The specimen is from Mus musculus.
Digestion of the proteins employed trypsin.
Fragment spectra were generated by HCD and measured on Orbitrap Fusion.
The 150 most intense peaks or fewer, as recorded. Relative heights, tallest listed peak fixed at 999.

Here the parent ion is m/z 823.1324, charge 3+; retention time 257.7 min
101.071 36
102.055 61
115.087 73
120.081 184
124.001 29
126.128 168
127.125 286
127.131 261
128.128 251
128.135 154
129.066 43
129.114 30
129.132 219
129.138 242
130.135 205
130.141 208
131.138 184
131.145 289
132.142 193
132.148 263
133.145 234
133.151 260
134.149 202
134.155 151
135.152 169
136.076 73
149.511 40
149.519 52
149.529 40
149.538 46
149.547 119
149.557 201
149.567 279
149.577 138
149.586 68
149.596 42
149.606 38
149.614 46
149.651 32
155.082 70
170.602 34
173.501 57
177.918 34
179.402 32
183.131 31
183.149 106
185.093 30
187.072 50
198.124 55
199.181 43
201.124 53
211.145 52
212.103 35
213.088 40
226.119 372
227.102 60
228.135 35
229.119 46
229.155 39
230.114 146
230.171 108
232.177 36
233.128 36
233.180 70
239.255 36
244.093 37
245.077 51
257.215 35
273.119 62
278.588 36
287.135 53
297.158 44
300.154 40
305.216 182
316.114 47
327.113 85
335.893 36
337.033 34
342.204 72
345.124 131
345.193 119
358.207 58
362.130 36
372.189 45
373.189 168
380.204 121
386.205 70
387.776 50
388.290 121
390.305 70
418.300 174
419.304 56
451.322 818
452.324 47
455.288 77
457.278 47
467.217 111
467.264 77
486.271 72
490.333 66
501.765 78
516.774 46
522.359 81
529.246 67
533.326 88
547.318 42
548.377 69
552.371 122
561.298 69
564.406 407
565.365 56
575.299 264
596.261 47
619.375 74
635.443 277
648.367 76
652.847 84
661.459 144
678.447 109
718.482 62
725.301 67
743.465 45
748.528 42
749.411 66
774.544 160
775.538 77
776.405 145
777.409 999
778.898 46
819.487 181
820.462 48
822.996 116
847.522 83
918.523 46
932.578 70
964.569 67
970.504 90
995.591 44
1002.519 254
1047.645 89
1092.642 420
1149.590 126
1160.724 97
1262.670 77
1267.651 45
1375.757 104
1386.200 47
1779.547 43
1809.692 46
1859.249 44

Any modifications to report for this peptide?
Yes, this peptide has a TMTpro tag on the N-terminus, carbamidomethylation on C13 and a TMTpro tag on K17.

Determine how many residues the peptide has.
17 residues long.

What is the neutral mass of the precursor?
M = (m/z − 1.00728) × 3 = 2466.375 Da.

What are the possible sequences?
[+304.2071]-AGNTEPQFIIPSC[+57.0215]IAIK[+304.2071] 99%

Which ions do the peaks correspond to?
101.07 immonium Q, 102.06 immonium E, 120.08 immonium F, 126.13 reporter ion, 127.13 reporter ion, 127.13 reporter ion, 128.13 reporter ion, 128.14 reporter ion, 129.13 reporter ion, 129.14 reporter ion, 130.14 reporter ion, 130.14 reporter ion, 131.14 reporter ion, 131.15 reporter ion, 132.14 reporter ion, 132.15 reporter ion, 133.15 reporter ion, 133.15 reporter ion, 134.15 reporter ion, 134.16 reporter ion, 135.15 reporter ion, 273.12 int. GNT, 305.22 whole tag, 327.11 int. PSC[+57.0215]-H2O, 345.12 int. PSC[+57.0215], 373.19 int. PQF, 451.32 y1, 452.32 y1 M+1, 486.27 int. PQFI, 529.25 int. PSC[+57.0215]IA, 547.32 b3, 564.41 y2, 635.44 y3, 648.37 b4, 748.53 y4, 749.41 a5, 777.41 b5, 995.59 y6, 1002.52 b7, 1092.64 y7, 1149.59 b8, 1262.67 b9, 1375.76 b10

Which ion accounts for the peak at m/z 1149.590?
m/z 1149.590 is due to b8, that is, the first 8 residues (AGNTEPQF), charge 1+.

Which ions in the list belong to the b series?
b3, b4, b5, b7, b8, b9 and b10.